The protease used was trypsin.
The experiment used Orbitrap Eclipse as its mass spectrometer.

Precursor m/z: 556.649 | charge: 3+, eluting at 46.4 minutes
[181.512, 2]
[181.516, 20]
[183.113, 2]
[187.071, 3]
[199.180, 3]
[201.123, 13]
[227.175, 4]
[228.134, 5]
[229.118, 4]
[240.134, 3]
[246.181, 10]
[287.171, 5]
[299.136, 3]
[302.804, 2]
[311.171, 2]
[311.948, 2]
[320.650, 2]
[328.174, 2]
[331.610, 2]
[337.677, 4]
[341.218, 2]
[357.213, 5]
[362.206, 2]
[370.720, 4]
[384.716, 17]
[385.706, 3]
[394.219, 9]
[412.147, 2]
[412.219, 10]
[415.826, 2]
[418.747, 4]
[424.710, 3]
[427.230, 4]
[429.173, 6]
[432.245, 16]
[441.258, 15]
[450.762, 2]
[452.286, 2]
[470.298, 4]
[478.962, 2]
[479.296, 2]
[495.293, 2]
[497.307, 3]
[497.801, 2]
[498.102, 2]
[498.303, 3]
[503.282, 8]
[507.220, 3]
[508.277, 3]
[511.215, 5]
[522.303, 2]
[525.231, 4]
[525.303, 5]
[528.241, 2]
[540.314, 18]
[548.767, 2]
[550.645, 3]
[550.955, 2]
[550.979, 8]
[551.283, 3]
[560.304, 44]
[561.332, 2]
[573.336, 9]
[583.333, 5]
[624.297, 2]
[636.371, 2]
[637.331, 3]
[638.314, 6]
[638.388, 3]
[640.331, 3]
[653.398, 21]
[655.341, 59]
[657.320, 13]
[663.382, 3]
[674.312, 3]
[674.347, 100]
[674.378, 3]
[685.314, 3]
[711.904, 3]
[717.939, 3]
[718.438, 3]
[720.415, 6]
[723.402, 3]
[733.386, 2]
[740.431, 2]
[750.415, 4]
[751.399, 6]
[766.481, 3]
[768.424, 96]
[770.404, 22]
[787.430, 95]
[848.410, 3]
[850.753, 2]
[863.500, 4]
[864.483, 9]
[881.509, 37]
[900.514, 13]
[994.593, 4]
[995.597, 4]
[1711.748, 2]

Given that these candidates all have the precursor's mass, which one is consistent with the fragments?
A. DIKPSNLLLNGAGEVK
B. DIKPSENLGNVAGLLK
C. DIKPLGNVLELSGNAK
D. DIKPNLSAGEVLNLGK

Final answer: A, DIKPSNLLLNGAGEVK. Counting the matched b and y ions gives 22 for A, 3 for B, 4 for C and 7 for D.

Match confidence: confident, 99%
Fragment matches: 187.071 (internal GE), 199.180 (internal LL-CO), 201.123 (a2+), 227.175 (internal LL), 228.134 (internal NL), 229.118 (b2+), 246.181 (y2+), 299.136 (internal PSN), 328.174 (b6++), 337.677 (y7++), 341.218 (internal NLL), 357.213 (b3+), 384.716 (b7++), 385.706 (y8-NH3++), 394.219 (y8++), 412.219 (internal PSNL), 427.230 (internal KPSN), 432.245 (y4+), 441.258 (b8++), 450.762 (y9++), 497.801 (b9++), 498.303 (y10-H2O++), 503.282 (y5+), 525.303 (internal PSNLL), 550.645 (parent-H2O+++), 550.979 (parent-NH3+++), 560.304 (y6+), 583.333 (b11++), 637.331 (b6-H2O+), 638.314 (b6-NH3+), 638.388 (internal PSNLLL), 655.341 (b6+), 657.320 (y7-NH3+), 674.347 (y7+), 711.904 (y14-NH3++), 720.415 (y14++), 740.431 (a7+), 750.415 (b7-H2O+), 751.399 (b7-NH3+), 768.424 (b7+), 770.404 (y8-NH3+), 787.430 (y8+), 863.500 (b8-H2O+), 864.483 (b8-NH3+), 881.509 (b8+), 900.514 (y9+), 994.593 (b9+), 995.597 (y10-H2O+)